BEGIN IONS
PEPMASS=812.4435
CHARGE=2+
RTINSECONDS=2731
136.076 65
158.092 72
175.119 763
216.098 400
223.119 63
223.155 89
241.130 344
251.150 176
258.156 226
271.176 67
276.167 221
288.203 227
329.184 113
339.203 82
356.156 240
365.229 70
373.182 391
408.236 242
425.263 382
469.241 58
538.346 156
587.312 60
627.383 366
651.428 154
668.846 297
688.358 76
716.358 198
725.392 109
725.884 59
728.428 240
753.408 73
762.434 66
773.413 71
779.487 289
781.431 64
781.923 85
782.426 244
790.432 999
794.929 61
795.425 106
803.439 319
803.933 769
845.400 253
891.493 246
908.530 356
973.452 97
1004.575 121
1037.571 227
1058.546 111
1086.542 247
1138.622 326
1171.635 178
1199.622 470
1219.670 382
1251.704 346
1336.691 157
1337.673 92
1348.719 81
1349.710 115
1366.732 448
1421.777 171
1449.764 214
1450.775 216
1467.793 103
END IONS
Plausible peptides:
#1 TRDLTEEQLIHLR	99%
PTMs: none; Theoretical neutral mass: 1622.8740 Da; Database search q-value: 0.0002; Source protein: Small ribosomal subunit protein uS13 (rpsM, P9WH61); Protein positions: 45-57
Ion assignments: 175.119 y1; 288.203 y2; 425.263 y3; 538.346 y4; 651.428 y5; 779.487 y6; 908.530 y7; 1037.571 y8; 1138.622 y9; 1251.704 y10; 1366.732 y11; 258.156 b2; 373.182 b3; 587.312 b5; 716.358 b6; 845.400 b7; 973.452 b8; 1086.542 b9; 1199.622 b10; 1336.691 b11; 668.846 b11++; 1449.764 b12; 725.392 b12++; 158.092 y1-NH3; 271.176 y2-NH3; 408.236 y3-NH3; 891.493 y7-NH3; 1348.719 y11-H2O; 1349.710 y11-NH3; 753.408 y12-NH3++; 241.130 b2-NH3; 356.156 b3-NH3; 469.241 b4-NH3; 688.358 a6; 1058.546 a9; 1171.635 a10; 1421.777 a12; 803.439 precursor-H2O++; 803.933 precursor-NH3++; 223.155 IH-CO internal; 251.150 IH internal; 725.884 b12++ iso1; 1337.673 b11 iso1; 1450.775 b12 iso1

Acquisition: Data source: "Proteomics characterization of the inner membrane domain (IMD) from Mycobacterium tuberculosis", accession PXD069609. The biological source of the sample is Mycobacterium tuberculosis TBR27. Sample details: material: inner membrane domain fraction; medium: Middlebrook 7H9 with OADC. Protein cleavage by trypsin. Mass spectrometer used: Q Exactive.